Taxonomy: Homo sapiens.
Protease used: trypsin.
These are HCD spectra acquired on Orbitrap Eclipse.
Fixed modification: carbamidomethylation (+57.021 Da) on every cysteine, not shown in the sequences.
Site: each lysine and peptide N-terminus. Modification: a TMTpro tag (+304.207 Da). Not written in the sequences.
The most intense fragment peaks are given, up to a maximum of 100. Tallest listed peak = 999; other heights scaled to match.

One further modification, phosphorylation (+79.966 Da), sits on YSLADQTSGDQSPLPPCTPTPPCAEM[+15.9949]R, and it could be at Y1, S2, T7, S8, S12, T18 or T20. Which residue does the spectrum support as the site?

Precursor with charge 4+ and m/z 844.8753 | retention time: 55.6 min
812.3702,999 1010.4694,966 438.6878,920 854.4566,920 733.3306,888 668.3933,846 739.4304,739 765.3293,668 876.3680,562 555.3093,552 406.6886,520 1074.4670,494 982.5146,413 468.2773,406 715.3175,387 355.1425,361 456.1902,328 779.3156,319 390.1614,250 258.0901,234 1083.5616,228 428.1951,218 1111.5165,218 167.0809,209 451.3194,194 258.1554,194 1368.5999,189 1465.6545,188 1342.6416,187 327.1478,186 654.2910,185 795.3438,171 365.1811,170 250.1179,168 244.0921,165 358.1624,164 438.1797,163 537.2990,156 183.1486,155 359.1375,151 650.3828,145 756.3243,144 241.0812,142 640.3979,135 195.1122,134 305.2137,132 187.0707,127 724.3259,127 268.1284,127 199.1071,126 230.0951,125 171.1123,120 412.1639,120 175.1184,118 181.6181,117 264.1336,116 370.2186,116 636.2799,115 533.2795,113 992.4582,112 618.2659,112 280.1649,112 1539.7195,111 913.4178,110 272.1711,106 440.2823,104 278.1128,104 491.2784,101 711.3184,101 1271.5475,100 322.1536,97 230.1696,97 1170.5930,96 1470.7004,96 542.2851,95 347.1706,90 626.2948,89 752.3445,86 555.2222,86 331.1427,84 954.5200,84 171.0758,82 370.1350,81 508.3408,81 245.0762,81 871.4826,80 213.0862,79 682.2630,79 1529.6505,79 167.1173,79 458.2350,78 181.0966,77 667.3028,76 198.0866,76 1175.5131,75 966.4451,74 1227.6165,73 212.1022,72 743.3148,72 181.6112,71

The evidence from b8 at 1170.5930, b10 at 1342.6416 and b11 at 1470.7004 fits S12 and not S8. The fragment evidence, b7 at 1083.5616, b8 at 1170.5930 and b10 at 1342.6416, agrees with S12 but not with T7. The assignment to S12 agrees with y13++ at 765.3293, y10 at 1175.5131 and y13 at 1529.6505, while the assignment to T18 does not. The modification is located at S12, i.e. YSLADQTSGDQS[+79.9663]PLPPCTPTPPCAEM[+15.9949]R.

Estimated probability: 98%
Ions assigned: 167.1173 int PP-CO; 171.1123 int TP-CO; 175.1184 y1; 181.0966 int TP-H2O; 187.0707 int AD; 195.1122 int PP; 199.1071 int TP; 230.0951 int PC-CO; 244.0921 int DQ; 258.0901 int PC; 258.1554 y2-CH4SO; 305.2137 cleaved tag; 322.1536 y2; 355.1425 int PPC; 358.1624 y6-CH4SO++; 359.1375 int PCT; 390.1614 y6++; 406.6886 y7-CH4SO++; 438.6878 y7++; 440.2823 a1; 456.1902 int PPCT; 458.2350 y4-CH4SO; 468.2773 b1; 537.2990 b2-H2O; 555.2222 int PPCAE; 555.3093 b2; 618.2659 y5-CH4SO; 640.3979 a3; 650.3828 b3-H2O; 654.2910 int PPCTPT; 668.3933 b3; 682.2630 y5; 715.3175 y6-CH4SO; 733.3306 y13-CH4SO++; 739.4304 b4; 756.3243 y13-H2O++; 765.3293 y13++; 779.3156 y6; 812.3702 y7-CH4SO; 854.4566 b5; 876.3680 y7; 913.4178 y8-CH4SO; 954.5200 a6; 982.5146 b6; 1010.4694 y9-CH4SO; 1074.4670 y9; 1083.5616 b7; 1111.5165 y10-CH4SO; 1170.5930 b8; 1175.5131 y10; 1227.6165 b9; 1271.5475 y11-CH4SO; 1342.6416 b10; 1368.5999 y12-CH4SO; 1465.6545 y13-CH4SO; 1470.7004 b11; 1529.6505 y13; 1539.7195 b12-H3PO4